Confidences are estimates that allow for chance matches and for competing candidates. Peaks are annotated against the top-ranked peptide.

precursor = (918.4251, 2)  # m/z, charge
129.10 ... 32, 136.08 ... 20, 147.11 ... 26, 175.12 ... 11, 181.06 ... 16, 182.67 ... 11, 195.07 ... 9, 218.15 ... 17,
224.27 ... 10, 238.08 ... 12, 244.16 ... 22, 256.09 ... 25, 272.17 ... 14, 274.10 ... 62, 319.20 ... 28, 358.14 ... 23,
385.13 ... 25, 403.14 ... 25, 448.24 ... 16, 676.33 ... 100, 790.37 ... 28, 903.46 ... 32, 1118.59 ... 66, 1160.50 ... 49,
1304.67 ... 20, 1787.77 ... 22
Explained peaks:
- 129.10: y1-18
- 147.11: y1
- 218.15: y2
- 256.09: b3-18
- 274.10: b3
- 319.20: y3
- 358.14: internal PME
- 385.13: b4-18
- 403.14: b4
- 448.24: y4
- 676.33: y6
- 790.37: y7
- 903.46: y8
- 1118.59: y10
- 1160.50: b11
- 1304.67: y12
Sequence: [Acetyl]-SSGEEDASKLNPMETAK
Match probability: 90%
Chemical formula: C74H122N20O32S
Calculated mass: 1834.8255 Da
Matched intensity: 80%
Cleavages seen: 11 of 16
From protein: SLC25A23S (MEDL_18831, A0A8S3RCR9)
Residues: 2-18
Taxon: Mytilus edulis
Order not shown by the fragments: S1-G3, D6-A7, S8-K9, P12-M13

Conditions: Species: Mytilus edulis. The sample: material: digestive gland mitochondria; extract: phosphoprotein enrichment; treatment: normoxic control. Proteolytic enzyme: trypsin. Run on Q Exactive.